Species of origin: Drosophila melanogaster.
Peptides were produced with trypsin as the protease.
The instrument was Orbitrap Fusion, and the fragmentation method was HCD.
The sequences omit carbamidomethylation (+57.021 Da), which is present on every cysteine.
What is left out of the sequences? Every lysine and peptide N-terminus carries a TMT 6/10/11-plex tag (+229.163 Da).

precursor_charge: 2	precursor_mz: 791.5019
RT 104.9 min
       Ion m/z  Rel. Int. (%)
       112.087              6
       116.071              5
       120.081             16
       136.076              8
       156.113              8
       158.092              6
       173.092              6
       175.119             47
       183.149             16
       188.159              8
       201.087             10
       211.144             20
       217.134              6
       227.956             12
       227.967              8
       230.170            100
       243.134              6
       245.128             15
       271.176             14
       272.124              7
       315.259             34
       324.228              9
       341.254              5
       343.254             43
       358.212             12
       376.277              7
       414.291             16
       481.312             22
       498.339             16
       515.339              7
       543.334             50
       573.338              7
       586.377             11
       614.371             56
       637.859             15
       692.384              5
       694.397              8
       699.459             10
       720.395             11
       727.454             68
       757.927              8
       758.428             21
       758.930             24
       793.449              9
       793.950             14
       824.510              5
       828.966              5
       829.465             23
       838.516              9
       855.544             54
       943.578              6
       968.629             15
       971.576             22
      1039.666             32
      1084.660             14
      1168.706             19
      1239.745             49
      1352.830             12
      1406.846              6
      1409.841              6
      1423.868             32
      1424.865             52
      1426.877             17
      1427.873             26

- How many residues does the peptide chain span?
  A total of 12 residues.

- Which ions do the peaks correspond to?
  175.119: y_1 +R, 498.339: y_4 +PLL, 855.544: y_7 +PFL, 968.629: y_8 +L, 1039.666: y_9 +A, 1168.706: y_10 +E, 1239.745: y_11 +A, 343.254: b_1 +I, 414.291: b_2 +A, 543.334: b_3 +E, 614.371: b_4 +A, 727.454: b_5 +L, 824.510: b_6 +P, 971.576: b_7 +F, 1084.660: b_8 +L, 158.092: y_1-NH3, 271.176: y_2-NH3, 481.312: y_4-NH3, 838.516: y_7-NH3, 315.259: a_1, 515.339: a_3, 586.377: a_4, 699.459: a_5, 943.578: a_7, 173.092: int AE-CO, 183.149: int LP-CO, 201.087: int AE, 211.144: int LP, 217.134: int PF-CO, 245.128: int PF, 272.124: int AEA, 324.228: int LPL, 358.212: int LPF, 112.087: Imm-R-NH3, 120.081: Imm-F, 230.170: intact tag

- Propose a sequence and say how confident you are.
  IAEALPFLPLLR (high, 99%)

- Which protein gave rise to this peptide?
  Ran GTPase-activating protein (RanGAP, Q9VIW3), residues 252 to 263 (other genes whose proteins hold it: 1).

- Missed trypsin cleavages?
  None were missed.